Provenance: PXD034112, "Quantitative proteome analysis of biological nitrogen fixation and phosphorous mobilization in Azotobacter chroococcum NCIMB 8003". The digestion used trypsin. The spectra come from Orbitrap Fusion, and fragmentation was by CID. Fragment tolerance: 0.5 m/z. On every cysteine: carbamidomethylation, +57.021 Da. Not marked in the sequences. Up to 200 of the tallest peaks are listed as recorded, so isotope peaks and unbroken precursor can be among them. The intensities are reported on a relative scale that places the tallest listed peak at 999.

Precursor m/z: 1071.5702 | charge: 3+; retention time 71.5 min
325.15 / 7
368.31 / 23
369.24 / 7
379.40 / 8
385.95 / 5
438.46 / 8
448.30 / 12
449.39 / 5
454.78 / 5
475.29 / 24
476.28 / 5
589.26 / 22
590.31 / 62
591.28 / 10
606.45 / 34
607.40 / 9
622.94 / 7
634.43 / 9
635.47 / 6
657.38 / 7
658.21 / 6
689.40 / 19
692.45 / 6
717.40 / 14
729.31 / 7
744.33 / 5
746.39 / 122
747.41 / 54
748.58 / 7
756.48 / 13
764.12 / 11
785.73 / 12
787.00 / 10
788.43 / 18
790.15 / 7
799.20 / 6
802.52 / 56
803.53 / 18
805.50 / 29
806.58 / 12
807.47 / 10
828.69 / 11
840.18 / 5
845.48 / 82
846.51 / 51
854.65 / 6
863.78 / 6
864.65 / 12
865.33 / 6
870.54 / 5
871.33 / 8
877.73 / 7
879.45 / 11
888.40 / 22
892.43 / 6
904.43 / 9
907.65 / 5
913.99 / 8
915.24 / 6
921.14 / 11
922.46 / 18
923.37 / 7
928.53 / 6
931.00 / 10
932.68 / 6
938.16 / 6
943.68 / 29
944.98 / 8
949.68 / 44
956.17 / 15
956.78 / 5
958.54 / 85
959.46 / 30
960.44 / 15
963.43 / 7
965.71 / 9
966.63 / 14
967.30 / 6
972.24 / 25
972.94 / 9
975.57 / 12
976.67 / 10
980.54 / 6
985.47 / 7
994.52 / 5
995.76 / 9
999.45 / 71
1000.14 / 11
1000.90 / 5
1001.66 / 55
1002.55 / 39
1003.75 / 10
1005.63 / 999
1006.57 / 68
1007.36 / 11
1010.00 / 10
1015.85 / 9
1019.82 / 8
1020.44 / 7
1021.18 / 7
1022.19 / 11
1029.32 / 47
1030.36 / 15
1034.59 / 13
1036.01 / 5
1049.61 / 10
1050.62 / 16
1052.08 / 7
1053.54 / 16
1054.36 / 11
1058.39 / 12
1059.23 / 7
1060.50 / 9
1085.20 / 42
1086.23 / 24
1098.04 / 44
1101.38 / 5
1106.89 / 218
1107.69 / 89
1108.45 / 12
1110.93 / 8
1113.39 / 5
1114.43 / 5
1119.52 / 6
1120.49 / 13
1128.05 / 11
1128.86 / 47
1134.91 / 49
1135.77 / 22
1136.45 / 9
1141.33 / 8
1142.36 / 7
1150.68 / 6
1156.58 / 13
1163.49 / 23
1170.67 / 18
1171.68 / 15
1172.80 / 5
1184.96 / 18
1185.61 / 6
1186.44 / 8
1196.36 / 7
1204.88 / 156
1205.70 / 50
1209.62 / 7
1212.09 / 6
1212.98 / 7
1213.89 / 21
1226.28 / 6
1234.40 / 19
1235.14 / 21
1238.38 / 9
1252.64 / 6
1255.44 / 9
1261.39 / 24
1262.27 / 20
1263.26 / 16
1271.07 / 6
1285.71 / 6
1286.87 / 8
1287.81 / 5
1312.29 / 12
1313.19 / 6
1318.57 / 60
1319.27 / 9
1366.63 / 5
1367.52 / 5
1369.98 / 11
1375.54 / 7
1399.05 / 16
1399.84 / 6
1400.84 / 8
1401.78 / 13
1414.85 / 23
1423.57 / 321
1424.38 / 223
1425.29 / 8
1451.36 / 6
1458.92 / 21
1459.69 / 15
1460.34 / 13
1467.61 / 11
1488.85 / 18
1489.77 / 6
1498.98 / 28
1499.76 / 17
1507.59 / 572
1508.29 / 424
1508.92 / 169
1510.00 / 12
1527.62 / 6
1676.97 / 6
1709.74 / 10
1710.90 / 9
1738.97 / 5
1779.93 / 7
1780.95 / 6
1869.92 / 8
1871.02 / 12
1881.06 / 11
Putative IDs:
- AQPAPLNLPVPPHTYESDDVIIVGVDQEKA 99%
Formula: C144H226N36O47; Share of listed intensity explained: 49%; Backbone bonds with an ion: 11 of 29; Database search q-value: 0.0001; Neutral mass: 3211.689 Da; Residues the ladder does not order: A1-Q2, P5-N7, P9-V10, P11-I21, G24-V25, Q27-A30
Fragment ions:
368.31: b4
369.24: b4 M+1
475.29: y4
476.28: y4 M+1
590.31: y5
591.28: y5 M+1
746.39: y7
747.41: y7 M+1
805.50: b8
806.58: b8 M+1
845.48: y8
846.51: y8 M+1
958.54: y9
959.46: y9 M+1
1001.66: b10
1002.55: b10 M+1
1005.63: y28^3
1106.89: y20^2
1204.88: y22^2
1261.39: y23^2
1423.57: y26^2
1458.92: y27^2
1507.59: y28^2